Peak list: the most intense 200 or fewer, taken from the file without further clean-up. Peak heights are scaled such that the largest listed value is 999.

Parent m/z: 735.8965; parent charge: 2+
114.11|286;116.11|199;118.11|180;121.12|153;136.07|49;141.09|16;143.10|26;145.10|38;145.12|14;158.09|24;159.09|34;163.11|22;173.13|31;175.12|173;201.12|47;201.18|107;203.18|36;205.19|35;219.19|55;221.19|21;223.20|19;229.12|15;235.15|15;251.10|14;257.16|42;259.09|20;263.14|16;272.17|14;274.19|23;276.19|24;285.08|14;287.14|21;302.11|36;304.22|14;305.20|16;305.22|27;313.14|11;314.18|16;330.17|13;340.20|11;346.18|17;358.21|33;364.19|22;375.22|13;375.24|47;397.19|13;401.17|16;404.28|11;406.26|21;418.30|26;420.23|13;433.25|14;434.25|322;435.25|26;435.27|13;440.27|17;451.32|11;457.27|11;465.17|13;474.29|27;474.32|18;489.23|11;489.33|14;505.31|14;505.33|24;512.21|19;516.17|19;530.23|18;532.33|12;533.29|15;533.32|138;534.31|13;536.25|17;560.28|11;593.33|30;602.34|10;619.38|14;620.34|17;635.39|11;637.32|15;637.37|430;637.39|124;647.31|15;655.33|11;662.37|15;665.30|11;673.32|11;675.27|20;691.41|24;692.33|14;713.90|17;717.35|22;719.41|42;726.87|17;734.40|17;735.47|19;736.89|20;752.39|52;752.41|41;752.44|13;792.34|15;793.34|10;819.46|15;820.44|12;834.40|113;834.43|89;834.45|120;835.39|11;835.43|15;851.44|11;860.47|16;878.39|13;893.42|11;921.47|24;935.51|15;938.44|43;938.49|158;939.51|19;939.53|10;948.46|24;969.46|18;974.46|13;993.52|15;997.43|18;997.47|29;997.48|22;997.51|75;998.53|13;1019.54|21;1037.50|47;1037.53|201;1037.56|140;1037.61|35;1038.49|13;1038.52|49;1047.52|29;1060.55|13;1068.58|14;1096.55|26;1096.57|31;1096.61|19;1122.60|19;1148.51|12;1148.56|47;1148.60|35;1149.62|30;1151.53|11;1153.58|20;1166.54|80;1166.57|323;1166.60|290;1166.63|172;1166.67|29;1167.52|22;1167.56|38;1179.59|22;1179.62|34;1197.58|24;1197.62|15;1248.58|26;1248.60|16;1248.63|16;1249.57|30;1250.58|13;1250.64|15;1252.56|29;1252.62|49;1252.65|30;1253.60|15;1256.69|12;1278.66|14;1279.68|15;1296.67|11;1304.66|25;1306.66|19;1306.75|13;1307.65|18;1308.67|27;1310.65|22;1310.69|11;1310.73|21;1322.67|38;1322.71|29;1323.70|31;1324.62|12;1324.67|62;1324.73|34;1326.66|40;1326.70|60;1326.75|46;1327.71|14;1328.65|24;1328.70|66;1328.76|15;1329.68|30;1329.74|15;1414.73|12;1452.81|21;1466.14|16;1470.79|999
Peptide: [iTRAQ8plex]-EVWDYVTVR
Confidence: 99%
PTMs: an iTRAQ 8-plex tag on the N-terminus | Chemical formula: C61[13C]7H103N16[15N]O19 | Theoretical neutral mass: 1469.7821 Da | Mass error: -2.5 ppm | Bonds covered: 8 of 8 | Protein: Carboxypeptidase (SCPEP1, A0ABI7ZWC6) | Protein positions: 35-43 | Protein's organism: Felis catus | Neutral mass: 1469.778 Da | Residues the ladder does not order: none
Fragment matches:
precursor 1470.79
y(5) 637.37
b(1) 434.25
reporter 114.11
y(8) 1037.53
reporter 116.11
reporter 118.11
y(1) 175.12
y(7) 938.49
reporter 121.12
b(2) 533.32
b(4) 834.43
y(6) 752.39
immonium Y 136.07
y(3) 375.24
y(2)-NH3 257.16
b(3) 719.41
immonium W 159.09
y(3)-NH3 358.21
b(6) 1096.57
y(4) 474.29
a(2) 505.33
a(3) 691.41
b(5) 997.48
b(7)-H2O 1179.59
y(8)-H2O 1019.54
a(1) 406.26
y(5)-NH3 620.34
b(4) iso1 835.43
b(7) 1197.62
b(8)-H2O 1278.66
y(4)-NH3 457.27
b(8) 1296.67

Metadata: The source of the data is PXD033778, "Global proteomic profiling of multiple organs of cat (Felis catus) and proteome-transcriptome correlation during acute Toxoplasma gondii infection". Sample species: Felis catus. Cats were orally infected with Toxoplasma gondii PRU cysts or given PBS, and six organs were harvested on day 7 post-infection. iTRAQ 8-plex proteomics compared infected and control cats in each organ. Conditions of this sample: time: 7 days post-infection. The digest was prepared with trypsin. Run on TripleTOF 5600.